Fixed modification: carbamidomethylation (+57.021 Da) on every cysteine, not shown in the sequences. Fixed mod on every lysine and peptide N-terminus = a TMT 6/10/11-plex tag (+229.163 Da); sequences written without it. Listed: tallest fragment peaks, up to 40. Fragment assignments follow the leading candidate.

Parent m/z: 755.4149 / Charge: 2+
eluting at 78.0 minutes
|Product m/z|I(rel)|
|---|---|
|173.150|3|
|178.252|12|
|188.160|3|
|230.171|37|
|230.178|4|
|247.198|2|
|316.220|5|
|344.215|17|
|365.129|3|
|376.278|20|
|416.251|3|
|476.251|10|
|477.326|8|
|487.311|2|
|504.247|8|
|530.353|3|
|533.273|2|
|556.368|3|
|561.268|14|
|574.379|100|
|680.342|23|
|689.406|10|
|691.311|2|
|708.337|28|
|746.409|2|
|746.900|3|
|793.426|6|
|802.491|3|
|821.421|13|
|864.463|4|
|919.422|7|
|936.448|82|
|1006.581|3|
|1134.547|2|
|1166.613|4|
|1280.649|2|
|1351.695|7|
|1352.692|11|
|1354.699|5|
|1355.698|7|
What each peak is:
y1	376.278
y2	477.326
y3	574.379
y4	689.406
y5	802.491
y7	1006.581
y8	1166.613
b1	344.215
b2	504.247
b3	561.268
b4	708.337
b5	821.421
b6	936.448
b8	1134.547
y3-H2O	556.368
b4-NH3	691.311
b6-NH3	919.422
a1	316.220
a2	476.251
a3	533.273
a4	680.342
a5	793.426
p-H2O 2+	746.409
p-NH3 2+	746.900
internal-CGF	365.129
whole tag	230.171
Top candidate: NCGFIDPTK (very strong)
Modifications: only the fixed ones
Cleavages seen: 8 of 8
Protein: NADH dehydrogenase (Quinone) (Dhaf_1397, B8FNS8)
Order not shown by the fragments: none

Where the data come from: Source species: Desulfitobacterium hafniense DCB-2. Proteins were subjected to digestion with trypsin. MS2 spectra: HCD, acquired on Orbitrap Fusion Lumos.